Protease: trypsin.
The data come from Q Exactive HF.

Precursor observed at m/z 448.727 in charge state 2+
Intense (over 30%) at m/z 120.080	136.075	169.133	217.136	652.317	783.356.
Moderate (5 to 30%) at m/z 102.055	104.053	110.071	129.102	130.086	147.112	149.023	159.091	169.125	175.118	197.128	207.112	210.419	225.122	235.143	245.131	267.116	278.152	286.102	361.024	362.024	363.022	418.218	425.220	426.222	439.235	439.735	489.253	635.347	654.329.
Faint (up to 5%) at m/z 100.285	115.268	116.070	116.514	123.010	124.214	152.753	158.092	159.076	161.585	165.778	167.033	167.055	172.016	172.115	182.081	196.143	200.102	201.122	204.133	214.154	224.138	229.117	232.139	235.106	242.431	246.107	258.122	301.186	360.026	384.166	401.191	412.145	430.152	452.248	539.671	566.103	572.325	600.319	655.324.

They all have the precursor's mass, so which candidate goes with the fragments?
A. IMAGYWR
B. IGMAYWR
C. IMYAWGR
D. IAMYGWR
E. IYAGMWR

Selected: C, IMYAWGR. Match counts for b and y ions: 4 for A, 2 for B, 7 for C, 3 for D and 2 for E.

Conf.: 0.99
Annotation:
652.317 → y5
217.136 → a2
783.356 → y6
136.075 → immonium Y
489.253 → y4
175.118 → y1
245.131 → b2
159.091 → immonium W
104.053 → immonium M
418.218 → y3
207.112 → YA-CO internal
232.139 → y2
401.191 → y3-NH3
258.122 → AW internal
235.106 → YA internal
158.092 → y1-NH3